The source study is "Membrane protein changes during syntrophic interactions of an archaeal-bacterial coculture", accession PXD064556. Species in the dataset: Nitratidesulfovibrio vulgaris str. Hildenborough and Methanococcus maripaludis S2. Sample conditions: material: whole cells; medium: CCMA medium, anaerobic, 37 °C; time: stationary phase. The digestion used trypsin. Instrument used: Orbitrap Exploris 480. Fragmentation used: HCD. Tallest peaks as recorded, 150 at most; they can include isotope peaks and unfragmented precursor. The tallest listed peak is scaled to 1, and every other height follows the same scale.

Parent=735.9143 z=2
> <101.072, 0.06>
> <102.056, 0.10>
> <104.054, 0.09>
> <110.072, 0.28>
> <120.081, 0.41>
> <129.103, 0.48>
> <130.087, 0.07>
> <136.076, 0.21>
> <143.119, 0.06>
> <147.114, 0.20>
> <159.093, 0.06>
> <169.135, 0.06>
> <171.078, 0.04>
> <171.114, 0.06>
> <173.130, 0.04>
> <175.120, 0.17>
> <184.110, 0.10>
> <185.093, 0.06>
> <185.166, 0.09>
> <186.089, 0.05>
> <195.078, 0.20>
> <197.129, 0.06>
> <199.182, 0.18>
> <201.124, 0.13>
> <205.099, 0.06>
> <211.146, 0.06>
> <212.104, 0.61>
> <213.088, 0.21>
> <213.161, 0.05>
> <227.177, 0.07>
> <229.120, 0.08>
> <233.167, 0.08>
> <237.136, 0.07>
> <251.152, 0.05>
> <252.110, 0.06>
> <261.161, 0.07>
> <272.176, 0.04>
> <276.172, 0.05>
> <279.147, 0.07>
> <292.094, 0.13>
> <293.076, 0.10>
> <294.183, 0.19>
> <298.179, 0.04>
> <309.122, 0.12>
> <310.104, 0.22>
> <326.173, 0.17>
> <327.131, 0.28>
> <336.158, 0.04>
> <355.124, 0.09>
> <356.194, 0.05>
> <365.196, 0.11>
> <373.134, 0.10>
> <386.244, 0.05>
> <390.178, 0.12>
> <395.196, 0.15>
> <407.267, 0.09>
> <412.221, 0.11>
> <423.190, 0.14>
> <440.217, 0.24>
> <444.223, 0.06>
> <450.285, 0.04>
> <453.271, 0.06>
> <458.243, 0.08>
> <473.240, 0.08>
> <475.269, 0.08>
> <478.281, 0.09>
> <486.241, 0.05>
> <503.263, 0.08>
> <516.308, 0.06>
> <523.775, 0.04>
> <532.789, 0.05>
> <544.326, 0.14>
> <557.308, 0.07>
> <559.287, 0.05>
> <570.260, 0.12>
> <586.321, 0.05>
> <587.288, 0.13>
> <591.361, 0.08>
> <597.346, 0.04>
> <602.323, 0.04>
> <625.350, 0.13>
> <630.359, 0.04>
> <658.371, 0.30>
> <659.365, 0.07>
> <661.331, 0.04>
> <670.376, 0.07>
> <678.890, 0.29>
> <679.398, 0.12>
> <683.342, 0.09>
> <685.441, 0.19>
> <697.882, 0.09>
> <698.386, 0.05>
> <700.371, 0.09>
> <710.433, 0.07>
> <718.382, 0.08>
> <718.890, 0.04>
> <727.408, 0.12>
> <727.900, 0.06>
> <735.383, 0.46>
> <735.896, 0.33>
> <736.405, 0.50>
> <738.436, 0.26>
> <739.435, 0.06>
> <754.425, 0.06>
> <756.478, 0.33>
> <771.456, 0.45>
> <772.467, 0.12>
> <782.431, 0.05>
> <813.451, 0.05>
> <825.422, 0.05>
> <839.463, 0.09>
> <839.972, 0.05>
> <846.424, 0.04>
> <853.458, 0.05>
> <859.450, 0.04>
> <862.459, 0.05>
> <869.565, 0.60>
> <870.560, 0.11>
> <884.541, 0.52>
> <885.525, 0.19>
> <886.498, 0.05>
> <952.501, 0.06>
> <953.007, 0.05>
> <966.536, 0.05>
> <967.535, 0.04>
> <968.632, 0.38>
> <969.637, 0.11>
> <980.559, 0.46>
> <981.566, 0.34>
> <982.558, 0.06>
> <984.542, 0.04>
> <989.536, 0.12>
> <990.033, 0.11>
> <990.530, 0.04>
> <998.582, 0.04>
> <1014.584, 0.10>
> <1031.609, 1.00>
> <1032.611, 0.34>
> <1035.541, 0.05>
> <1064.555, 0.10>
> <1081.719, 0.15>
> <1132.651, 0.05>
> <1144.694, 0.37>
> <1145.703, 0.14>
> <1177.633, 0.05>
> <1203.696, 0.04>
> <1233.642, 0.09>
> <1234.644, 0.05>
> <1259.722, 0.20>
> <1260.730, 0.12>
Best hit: NPDIFLLNHLFK (near certain)
Modified residues: none | Monoisotopic mass: 1469.8031 Da | Error: +7.4 ppm | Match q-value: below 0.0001 | Protein's organism: Nitratidesulfovibrio vulgaris
Assignments: 110.072 immonium H | 120.081 immonium F | 129.103 y1-H2O+ | 130.087 y1-NH3+ | 147.114 y1+ | 184.110 a2+ | 185.093 internal-PD-CO | 195.078 b2-NH3+ | 199.182 internal-LL-CO | 201.124 internal-DI-CO | 212.104 b2+ | 213.088 internal-PD | 227.177 internal-LL | 229.120 internal-DI | 233.167 internal-IF-CO | 251.152 internal-HL | 252.110 internal-NH | 261.161 internal-IF | 276.172 y2-H2O+ | 294.183 y2+ | 309.122 b3-H2O+ | 310.104 b3-NH3+ | 326.173 internal-PDI | 327.131 b3+ | 365.196 internal-LNH | 407.267 y3+ | 412.221 a4+ | 423.190 b4-NH3+ | 440.217 b4+ | 473.240 internal-PDIF | 478.281 internal-LLNH | 516.308 y8++ | 523.775 b9-H2O++ | 544.326 y4+ | 559.287 a5+ | 570.260 b5-NH3+ | 587.288 b5+ | 630.359 y10++ | 658.371 y5+ | 670.376 y11-NH3++ | 678.890 y11++ | 683.342 b6-NH3+ | 700.371 b6+ | 754.425 y6-NH3+ | 771.456 y6+ | 813.451 b7+ | 884.541 y7+ | 1014.584 y8-NH3+ | 1031.609 y8+ | 1032.611 y8+ iso1 | 1064.555 b9+ | 1144.694 y9+ | 1145.703 y9+ iso1 | 1177.633 b10+ | 1259.722 y10+ | 1260.730 y10+ iso1